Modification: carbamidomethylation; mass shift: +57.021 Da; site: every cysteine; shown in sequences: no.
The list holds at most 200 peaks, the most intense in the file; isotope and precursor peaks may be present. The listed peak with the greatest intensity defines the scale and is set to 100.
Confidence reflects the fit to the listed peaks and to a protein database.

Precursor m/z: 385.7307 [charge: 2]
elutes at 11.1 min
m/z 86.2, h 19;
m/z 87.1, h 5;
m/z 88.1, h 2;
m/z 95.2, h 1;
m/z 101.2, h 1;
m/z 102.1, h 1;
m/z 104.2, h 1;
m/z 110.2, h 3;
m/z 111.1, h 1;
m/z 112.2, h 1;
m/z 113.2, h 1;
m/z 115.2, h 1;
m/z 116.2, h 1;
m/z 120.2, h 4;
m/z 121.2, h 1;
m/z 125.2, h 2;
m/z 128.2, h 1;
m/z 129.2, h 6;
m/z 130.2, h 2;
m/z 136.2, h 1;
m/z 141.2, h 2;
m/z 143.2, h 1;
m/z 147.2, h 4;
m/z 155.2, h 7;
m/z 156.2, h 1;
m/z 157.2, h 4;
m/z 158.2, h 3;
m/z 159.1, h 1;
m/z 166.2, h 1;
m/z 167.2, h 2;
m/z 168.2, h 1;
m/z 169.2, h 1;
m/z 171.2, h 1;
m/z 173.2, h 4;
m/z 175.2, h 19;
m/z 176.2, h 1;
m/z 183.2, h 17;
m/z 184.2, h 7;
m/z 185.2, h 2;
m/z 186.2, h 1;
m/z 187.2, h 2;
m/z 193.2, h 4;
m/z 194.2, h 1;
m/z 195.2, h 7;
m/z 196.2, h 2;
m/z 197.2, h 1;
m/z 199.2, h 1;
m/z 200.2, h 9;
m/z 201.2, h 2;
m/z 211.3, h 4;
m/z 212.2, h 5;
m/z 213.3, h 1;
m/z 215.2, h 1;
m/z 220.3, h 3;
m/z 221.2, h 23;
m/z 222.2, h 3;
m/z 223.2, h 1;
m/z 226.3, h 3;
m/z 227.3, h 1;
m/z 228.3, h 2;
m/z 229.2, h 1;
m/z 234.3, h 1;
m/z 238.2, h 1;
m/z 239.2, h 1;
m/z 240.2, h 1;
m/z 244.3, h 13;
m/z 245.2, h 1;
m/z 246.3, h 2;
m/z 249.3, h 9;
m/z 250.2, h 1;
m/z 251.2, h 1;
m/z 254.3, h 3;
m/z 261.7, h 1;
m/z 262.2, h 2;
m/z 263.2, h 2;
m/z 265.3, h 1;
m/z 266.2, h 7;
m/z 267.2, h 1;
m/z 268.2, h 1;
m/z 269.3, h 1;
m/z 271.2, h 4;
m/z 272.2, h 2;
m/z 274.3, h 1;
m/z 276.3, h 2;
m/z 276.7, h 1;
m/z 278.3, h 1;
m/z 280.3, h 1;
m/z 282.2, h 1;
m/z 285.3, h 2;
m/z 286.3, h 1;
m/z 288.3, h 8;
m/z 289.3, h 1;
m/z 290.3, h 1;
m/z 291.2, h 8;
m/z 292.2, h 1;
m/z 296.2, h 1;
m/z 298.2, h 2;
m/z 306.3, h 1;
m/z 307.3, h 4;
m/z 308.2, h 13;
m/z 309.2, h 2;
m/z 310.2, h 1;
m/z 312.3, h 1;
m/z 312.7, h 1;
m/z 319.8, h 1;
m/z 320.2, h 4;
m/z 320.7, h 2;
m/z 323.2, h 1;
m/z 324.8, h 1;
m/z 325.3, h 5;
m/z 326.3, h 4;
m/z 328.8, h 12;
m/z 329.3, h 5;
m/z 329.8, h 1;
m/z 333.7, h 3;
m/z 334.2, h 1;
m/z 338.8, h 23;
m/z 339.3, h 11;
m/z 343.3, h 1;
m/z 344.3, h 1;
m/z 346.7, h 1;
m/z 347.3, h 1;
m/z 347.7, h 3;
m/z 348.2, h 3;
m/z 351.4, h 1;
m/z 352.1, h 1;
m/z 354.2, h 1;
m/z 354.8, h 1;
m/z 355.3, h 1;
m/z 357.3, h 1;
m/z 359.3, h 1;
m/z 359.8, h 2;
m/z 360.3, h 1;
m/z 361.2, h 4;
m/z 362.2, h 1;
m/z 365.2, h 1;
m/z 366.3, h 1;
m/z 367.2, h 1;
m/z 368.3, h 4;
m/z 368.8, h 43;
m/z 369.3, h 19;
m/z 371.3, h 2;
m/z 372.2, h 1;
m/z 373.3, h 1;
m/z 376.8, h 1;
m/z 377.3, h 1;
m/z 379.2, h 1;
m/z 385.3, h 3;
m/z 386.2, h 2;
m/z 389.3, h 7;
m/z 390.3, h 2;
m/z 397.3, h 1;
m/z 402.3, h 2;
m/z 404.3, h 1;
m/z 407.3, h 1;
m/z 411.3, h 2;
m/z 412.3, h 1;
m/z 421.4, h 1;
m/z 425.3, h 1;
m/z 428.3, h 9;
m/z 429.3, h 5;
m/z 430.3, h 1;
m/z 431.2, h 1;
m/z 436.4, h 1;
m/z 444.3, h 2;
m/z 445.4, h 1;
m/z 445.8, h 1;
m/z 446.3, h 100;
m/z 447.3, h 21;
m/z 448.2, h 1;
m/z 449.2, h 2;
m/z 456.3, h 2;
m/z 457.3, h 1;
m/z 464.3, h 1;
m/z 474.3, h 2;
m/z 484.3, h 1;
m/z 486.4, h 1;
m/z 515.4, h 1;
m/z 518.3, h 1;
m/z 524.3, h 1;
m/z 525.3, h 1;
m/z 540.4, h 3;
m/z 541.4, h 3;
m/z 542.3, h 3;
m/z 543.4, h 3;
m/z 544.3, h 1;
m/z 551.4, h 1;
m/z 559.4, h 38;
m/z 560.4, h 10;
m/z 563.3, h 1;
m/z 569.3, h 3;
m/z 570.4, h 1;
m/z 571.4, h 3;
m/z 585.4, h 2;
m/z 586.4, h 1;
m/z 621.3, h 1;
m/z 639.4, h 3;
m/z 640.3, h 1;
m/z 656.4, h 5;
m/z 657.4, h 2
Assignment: NPLGTIR (confident)
Formula: C33H59N11O10; Mass error: +2.9 ppm; Matched intensity: 39%; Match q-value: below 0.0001; Taxon: Nitrosopumilus maritimus; Neutral mass: 769.447 Da
Assigned peaks: 86.2 imm L/I; 175.2 y1; 195.2 b2-NH3; 212.2 b2; 288.3 y2; 307.3 b3-H2O; 308.2 b3-NH3; 325.3 b3; 328.8 y6²⁺; 371.3 y3-H2O; 389.3 y3; 390.3 y3 isotope; 428.3 y4-H2O; 446.3 y4; 447.3 y4 isotope; 542.3 y5-NH3; 559.4 y5; 560.4 y5 isotope; 639.4 y6-NH3; 640.3 y6-NH3 isotope; 656.4 y6; 657.4 y6 isotope

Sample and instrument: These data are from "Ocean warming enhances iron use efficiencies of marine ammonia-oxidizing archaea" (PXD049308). Organism: Nitrosopumilus maritimus SCM1. The sample: strain: SCM1; material: whole cells; medium: trace metal clean medium with 1 mM ammonia. The digestion used trypsin. Instrument of acquisition: Orbitrap Fusion. Fragment m/z values are accurate only to about 0.5.